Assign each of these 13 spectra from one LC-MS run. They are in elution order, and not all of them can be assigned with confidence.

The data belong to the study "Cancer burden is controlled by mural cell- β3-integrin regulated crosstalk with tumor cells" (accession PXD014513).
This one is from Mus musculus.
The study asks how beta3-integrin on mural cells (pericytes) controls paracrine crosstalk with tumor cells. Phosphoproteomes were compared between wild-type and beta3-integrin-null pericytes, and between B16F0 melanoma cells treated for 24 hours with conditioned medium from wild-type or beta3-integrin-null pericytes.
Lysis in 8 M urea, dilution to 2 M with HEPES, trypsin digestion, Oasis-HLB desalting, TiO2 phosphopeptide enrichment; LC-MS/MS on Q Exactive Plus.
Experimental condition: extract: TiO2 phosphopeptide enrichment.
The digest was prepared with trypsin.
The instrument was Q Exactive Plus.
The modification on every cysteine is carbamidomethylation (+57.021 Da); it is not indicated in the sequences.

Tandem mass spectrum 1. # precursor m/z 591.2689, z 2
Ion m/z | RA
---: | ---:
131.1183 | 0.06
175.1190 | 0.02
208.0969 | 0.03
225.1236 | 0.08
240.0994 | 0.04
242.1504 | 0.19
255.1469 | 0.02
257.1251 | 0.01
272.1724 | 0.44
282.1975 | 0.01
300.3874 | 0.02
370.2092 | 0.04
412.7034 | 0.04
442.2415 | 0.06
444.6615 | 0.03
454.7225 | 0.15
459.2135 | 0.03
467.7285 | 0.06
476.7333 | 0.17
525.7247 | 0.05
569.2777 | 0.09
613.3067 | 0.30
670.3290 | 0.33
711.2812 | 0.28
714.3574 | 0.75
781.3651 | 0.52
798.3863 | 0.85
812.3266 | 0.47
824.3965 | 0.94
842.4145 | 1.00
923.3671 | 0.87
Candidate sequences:
1) IQQTGNTS(+79.97)PR, probability 0.95
Fragment assignments:
175.12	y1
225.12	b2-17
242.15	b2
255.15	y2-17
257.13	QQ internal
272.17	y2
370.21	b3
442.24	y4-98
525.72	y9-18^2
613.31	y6-98
711.28	y6
714.36	y7-98
812.33	y7
842.41	y8-98
923.37	y8-17

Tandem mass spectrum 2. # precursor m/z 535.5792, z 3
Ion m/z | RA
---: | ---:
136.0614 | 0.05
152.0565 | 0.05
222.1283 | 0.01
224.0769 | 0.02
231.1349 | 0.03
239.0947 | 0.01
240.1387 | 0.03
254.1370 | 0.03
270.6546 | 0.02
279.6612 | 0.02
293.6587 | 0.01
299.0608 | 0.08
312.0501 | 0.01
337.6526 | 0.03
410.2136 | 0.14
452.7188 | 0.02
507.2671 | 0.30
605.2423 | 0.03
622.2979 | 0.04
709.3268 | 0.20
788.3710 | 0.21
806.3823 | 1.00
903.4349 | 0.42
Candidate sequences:
1) RPSS(+79.97)PPPPSCSSLR, probability 0.65
2) RPS(+79.97)SPPPPSCSSLR, probability 0.25
The fragments leave the site open.
Fragment assignments, assuming the first:
254.14	b5-98^2
410.21	b4-98
507.27	b5-98
605.24	b5
622.30	y5
709.33	y6
788.37	y7-18
806.38	y7
903.43	y8

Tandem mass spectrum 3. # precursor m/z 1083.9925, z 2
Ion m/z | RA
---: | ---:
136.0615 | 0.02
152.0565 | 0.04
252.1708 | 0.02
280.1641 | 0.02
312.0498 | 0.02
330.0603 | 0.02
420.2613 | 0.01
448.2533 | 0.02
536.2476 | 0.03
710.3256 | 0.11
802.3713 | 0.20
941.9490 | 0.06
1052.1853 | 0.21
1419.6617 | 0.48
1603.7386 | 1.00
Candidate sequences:
1) VSS(+79.97)PLPSPSAMSDAANSQAAAK, probability 0.55
2) other, probability 0.45
Fragment assignments:
710.33	y15^2
802.37	y17^2
941.95	y20-98^2
1419.66	y15
1603.74	y17

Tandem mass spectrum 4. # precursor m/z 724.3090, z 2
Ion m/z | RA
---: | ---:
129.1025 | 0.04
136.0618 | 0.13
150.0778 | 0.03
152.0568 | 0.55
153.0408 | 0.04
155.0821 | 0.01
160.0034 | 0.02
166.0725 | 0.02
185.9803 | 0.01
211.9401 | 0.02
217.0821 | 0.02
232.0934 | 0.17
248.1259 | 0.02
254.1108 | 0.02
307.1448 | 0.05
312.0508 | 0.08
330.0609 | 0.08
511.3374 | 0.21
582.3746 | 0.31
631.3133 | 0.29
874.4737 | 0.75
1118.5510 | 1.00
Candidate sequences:
1) RGIAIAYEDEGSS(+79.97), probability 0.55
2) RGIAIAYEDEGS(+79.97)S, probability 0.35
The fragments leave the site open.
Fragment assignments, assuming the first:
232.09	y3-98
511.34	b5
582.37	b6
874.47	b8
1118.55	b10

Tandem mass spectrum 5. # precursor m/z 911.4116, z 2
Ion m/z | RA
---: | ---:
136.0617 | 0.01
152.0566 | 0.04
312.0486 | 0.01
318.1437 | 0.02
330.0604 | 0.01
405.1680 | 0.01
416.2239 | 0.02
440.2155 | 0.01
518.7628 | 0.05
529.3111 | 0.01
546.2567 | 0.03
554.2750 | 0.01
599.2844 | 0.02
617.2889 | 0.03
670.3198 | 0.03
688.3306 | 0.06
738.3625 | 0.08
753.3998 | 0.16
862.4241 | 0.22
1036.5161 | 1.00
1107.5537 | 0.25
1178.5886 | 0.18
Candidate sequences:
1) TFS(+79.97)LDAAPADHSLGPSR, probability 0.95
Fragment assignments:
318.14	b3-98
416.22	y4
518.76	y10^2
529.31	y5
546.26	b5-98
554.28	y11^2
617.29	b6-98
688.33	b7-98
738.36	y15-98^2
753.40	y7
862.42	precursor-98^2
1036.52	y10
1107.55	y11
1178.59	y12

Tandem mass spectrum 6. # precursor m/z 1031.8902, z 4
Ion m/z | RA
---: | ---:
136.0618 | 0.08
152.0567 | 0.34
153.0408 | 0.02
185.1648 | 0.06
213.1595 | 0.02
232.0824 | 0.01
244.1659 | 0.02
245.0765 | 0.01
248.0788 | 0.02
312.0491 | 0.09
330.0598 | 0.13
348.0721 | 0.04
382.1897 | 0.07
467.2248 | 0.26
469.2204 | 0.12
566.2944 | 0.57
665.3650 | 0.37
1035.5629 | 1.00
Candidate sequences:
1) VLDEEGS(+79.97)EREFEEDS(+79.97)DEKEEEGDDDEEEVVYER, probability 0.60
2) other, probability 0.40
Fragment assignments:
185.16	a2
213.16	b2
467.22	y3
566.29	y4
665.37	y5

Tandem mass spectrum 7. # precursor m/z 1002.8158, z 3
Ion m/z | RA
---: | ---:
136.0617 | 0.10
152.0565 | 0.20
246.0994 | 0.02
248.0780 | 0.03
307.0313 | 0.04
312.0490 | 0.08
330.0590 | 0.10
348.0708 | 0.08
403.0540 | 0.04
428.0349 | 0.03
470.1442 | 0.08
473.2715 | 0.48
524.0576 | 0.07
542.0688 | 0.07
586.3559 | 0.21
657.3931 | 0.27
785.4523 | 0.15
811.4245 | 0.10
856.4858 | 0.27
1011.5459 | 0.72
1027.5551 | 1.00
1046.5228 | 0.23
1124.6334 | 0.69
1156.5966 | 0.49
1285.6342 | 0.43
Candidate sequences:
1) KSAEPLANTVLAS(+79.97)ETEEEGNAQALGPTAK, probability 0.80
2) KSAEPLANTVLASET(+79.97)EEEGNAQALGPTAK, probability 0.10
The fragments leave the site open.
Fragment assignments, assuming the first:
473.27	y5
586.36	y6
657.39	y7
785.45	y8
811.42	b8
856.49	y9
1011.55	b10
1027.56	y11
1124.63	b11
1156.60	y12
1285.63	y13

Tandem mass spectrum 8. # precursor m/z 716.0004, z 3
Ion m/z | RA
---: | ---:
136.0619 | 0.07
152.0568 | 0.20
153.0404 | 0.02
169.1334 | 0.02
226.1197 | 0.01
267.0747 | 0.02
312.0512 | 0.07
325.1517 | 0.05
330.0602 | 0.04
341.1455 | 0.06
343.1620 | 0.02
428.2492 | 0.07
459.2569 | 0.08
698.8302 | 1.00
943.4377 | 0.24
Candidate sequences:
1) S(+79.97)VSSIPVPQDIMDTHPASGK, probability 0.65
2) SVSS(+79.97)IPVPQDIMDTHPASGK, probability 0.10
3) SVS(+79.97)SIPVPQDIMDTHPASGK, probability 0.10
The fragments leave the site open.
Fragment assignments, assuming the first:
226.12	PQ internal
267.07	b2
341.15	PQD internal
343.16	b4-98
459.26	y5
698.83	y13^2
943.44	y9

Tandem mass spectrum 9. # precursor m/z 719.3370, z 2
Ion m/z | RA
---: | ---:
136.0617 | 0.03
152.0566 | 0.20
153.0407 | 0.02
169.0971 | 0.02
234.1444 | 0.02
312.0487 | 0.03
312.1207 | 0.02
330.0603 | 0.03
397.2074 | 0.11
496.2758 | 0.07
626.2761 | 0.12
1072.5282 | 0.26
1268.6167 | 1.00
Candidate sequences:
1) VS(+79.97)VDSNLFVYSK, probability 0.90
Fragment assignments:
169.10	b2-98
234.14	y2
397.21	y3
496.28	y4
1072.53	y9

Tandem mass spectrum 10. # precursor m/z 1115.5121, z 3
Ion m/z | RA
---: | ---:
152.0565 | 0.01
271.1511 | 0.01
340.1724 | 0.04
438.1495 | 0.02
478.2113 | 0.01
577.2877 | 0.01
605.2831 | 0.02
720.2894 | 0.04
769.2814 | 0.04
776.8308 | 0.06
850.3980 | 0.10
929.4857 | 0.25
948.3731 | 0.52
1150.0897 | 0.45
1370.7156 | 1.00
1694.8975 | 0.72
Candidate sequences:
1) RNS(+79.97)PMAQT(+79.97)PPCHLPNIPGVTSPGALIEDSK, probability 0.90
Fragment assignments:
271.15	b2
340.17	b3-98
438.15	b3
478.21	y4
605.28	PPCHL internal
720.29	b12-98^2
769.28	b12^2
776.83	b13-98^2
929.49	y9
948.37	b8-98
1150.09	y22^2
1370.72	y14
1694.90	y17

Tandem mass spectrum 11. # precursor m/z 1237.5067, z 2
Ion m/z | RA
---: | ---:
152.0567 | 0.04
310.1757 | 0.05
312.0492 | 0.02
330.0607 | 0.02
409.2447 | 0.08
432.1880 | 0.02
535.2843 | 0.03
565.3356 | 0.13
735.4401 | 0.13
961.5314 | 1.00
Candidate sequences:
1) ATYGGLS(+79.97)S(+79.97)EDENEPEGLGVVYK, probability 0.15
2) AT(+79.97)YGGLS(+79.97)SEDENEPEGLGVVYK, probability 0.15
3) AT(+79.97)YGGLSS(+79.97)EDENEPEGLGVVYK, probability 0.15
4) ATY(+79.97)GGLSS(+79.97)EDENEPEGLGVVYK, probability 0.05
5) other, probability 0.50
The fragments leave the site open.
Fragment assignments, assuming the first:
310.18	y2
409.24	y3
432.19	b5-18
565.34	y5
735.44	y7
961.53	y9

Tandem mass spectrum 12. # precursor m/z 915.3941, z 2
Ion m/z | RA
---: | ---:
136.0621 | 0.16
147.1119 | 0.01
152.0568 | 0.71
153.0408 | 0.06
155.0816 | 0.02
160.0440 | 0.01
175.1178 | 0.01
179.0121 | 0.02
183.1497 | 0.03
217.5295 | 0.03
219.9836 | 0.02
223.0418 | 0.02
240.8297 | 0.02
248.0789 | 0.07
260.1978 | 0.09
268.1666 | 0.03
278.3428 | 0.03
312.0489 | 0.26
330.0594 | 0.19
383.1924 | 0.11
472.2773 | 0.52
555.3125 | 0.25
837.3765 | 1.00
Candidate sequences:
1) GAAGPLDMS(+79.97)LPST(+79.97)PDIK, probability 0.80
2) GAAGPLDMS(+79.97)LPS(+79.97)TPDIK, probability 0.05
The fragments leave the site open.
Fragment assignments, assuming the first:
147.11	y1
155.08	GP internal
260.20	y2
268.17	GPL internal
383.19	GPLD internal
472.28	y4
555.31	y5-98
837.38	y7

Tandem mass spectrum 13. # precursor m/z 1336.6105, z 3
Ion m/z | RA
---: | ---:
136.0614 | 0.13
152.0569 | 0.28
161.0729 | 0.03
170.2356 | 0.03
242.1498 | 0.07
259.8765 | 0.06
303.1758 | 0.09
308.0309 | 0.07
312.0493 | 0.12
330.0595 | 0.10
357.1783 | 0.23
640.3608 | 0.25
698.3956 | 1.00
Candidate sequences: unassigned